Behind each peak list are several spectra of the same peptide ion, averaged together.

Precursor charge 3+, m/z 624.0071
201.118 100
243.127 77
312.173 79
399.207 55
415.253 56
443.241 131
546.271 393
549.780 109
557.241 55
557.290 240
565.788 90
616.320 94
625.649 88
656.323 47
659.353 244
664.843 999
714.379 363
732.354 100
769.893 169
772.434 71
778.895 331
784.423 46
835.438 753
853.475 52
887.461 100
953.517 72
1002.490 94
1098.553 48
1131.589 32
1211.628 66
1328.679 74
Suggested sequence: SILEVPTKDDLLFSHR
Estimated probability: 99%
Elemental formula: C84H136N22O26 | Calculated monoisotopic mass: 1868.9996 Da | Order not fixed by the main ion series: S1-I2, H15-R16
Matched peaks: y11^2 (664.84) | y14^2 (835.44) | y4 (546.27) | y12^2 (714.38) | y13^2 (778.90) | y5 (659.35) | y14^3 (557.29) | y13-18^2 (769.89) | b4 (443.24) | b10^2 (549.78) | y7 (887.46) | b2 (201.12) | y8 (1002.49) | y10^2 (616.32) | y9^2 (565.79) | y2 (312.17) | internal LE (243.13) | y11 (1328.68) | y6 (772.43) | b11 (1211.63) | a4 (415.25) | y3 (399.21) | internal PTKDD (557.24) | b10 (1098.55) | y11-17^2 (656.32)

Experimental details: Origin (species): Zea mays. Fragmentation | CID.